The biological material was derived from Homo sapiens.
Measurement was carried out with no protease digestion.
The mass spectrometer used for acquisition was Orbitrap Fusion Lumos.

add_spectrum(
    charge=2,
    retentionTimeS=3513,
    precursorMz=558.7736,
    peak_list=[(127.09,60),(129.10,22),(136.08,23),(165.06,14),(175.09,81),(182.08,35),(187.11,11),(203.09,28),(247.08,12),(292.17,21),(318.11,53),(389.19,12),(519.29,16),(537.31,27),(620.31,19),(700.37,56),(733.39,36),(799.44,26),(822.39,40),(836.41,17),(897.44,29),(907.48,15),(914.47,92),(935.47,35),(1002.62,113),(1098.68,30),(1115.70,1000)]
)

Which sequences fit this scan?
AMDVYKNLY
Estimated probability: 99%

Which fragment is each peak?
imm Y at 136.08, a2 at 175.09, y1 at 182.08, b2 at 203.09, b3 at 318.11, y4-H2O at 519.29, y4 at 537.31, y5 at 700.37, y6 at 799.44, b7 at 822.39, y7-NH3 at 897.44, a8 at 907.48, y7 at 914.47, b8 at 935.47

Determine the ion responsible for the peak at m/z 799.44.
The peak at m/z 799.44 is assigned to y6, which represents the last 6 residues (VYKNLY), charge 1+.

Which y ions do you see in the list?
y1, y4, y5, y6 and y7.

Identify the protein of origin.
Eukaryotic translation initiation factor 3 subunit E (EIF3E, P60228), residues 54 to 62.